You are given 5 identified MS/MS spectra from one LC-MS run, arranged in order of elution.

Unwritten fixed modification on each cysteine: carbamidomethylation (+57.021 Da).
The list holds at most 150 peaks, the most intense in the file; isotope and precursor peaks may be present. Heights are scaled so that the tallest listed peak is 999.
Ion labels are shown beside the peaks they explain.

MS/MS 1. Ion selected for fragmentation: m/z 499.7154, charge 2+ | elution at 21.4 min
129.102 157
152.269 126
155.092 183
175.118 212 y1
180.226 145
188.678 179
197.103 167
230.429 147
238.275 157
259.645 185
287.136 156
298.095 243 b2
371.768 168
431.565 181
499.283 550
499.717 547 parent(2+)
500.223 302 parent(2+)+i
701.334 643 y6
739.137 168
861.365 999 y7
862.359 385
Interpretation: HCSSHQSR
Certainty: strong, 90%
Share of listed intensity explained: 49%
Measured neutral mass: 997.416 Da

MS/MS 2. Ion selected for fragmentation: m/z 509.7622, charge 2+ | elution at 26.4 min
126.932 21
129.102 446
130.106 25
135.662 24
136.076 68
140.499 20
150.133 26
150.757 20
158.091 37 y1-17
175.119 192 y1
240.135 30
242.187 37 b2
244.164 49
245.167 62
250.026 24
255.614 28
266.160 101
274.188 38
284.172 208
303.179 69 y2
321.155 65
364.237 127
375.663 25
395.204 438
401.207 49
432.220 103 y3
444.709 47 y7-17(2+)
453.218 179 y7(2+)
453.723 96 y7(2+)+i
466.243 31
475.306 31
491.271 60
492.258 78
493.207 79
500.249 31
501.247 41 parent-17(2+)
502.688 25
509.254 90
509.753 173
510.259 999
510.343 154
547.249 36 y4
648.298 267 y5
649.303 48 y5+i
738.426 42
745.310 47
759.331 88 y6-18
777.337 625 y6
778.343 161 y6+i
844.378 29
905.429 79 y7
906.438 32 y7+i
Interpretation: IKETDEQR
Certainty: very strong, 99%
Share of listed intensity explained: 36%
Measured neutral mass: 1017.510 Da

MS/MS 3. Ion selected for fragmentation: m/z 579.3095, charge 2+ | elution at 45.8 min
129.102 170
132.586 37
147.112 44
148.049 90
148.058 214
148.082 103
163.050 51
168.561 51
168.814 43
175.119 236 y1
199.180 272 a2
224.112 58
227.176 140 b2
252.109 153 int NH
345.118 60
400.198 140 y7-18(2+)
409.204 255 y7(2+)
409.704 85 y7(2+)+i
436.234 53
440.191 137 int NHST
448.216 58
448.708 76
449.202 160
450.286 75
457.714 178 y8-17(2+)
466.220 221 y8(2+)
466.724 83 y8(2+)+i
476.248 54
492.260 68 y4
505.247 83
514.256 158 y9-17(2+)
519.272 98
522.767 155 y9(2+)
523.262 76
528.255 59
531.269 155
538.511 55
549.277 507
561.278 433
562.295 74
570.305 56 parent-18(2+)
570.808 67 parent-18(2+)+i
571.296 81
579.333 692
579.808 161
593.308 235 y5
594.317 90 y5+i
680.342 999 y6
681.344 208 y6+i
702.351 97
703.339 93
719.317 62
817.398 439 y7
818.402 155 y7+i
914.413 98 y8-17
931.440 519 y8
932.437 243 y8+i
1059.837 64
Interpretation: ILNHSTSVMR
Certainty: very strong, 99%
Share of listed intensity explained: 56%
Measured neutral mass: 1156.604 Da

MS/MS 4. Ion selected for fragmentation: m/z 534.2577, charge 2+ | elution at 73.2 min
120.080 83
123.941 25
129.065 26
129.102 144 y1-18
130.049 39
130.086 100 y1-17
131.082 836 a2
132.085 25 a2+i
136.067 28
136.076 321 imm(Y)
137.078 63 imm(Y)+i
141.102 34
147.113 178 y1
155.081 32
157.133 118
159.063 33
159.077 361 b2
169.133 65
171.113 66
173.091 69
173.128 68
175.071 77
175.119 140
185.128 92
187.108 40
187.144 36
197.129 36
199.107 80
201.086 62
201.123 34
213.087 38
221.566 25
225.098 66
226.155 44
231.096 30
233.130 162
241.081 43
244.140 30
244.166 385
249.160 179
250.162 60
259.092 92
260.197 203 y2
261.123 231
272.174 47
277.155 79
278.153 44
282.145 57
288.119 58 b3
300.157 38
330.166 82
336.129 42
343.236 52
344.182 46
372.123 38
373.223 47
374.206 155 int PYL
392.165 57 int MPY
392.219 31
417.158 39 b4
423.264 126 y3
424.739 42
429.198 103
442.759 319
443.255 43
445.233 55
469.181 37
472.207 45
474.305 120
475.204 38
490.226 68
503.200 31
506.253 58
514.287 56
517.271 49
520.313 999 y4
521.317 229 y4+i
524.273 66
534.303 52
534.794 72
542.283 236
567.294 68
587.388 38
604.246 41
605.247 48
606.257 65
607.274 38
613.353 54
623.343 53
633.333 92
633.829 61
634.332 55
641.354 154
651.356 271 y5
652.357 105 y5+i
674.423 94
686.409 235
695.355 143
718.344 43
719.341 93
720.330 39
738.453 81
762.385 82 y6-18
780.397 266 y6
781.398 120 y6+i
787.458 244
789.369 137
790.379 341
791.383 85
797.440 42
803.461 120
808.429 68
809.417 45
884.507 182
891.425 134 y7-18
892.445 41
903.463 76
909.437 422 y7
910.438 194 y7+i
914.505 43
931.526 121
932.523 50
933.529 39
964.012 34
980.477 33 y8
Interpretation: SAEEMPYLK
Certainty: very strong, 99%
Share of listed intensity explained: 41%
Measured neutral mass: 1066.501 Da

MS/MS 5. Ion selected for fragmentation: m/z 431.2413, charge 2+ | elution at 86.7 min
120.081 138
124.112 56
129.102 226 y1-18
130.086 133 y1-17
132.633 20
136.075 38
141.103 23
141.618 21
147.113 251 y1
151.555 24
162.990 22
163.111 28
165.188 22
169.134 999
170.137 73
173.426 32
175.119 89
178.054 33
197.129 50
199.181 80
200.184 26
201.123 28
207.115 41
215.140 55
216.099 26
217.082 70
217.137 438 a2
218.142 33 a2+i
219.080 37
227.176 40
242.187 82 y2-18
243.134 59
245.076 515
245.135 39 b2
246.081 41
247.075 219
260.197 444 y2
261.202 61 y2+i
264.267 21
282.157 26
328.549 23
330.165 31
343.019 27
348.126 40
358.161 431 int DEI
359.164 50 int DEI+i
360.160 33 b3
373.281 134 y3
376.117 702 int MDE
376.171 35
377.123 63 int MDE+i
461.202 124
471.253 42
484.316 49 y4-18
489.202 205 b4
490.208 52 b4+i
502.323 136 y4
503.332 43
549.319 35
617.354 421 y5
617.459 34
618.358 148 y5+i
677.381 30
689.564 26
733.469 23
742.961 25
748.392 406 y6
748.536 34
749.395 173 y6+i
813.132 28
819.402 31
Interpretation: LMDEILK
Certainty: very strong, 99%
Share of listed intensity explained: 57%
Measured neutral mass: 860.468 Da

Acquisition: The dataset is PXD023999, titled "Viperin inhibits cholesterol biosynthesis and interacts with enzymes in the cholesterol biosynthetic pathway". The sample analysed here came from Homo sapiens. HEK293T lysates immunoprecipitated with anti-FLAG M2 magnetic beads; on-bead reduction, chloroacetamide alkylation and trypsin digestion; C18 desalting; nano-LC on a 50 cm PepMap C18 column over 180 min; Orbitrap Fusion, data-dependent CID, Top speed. Sample details: strain: HEK293T; material: cells; genotype: 3x-FLAG-viperin overexpression; treatment: anti-FLAG pull-down; extract: anti-FLAG immunoprecipitation. Proteins were cut into peptides with trypsin. These are HCD spectra acquired on Orbitrap Fusion.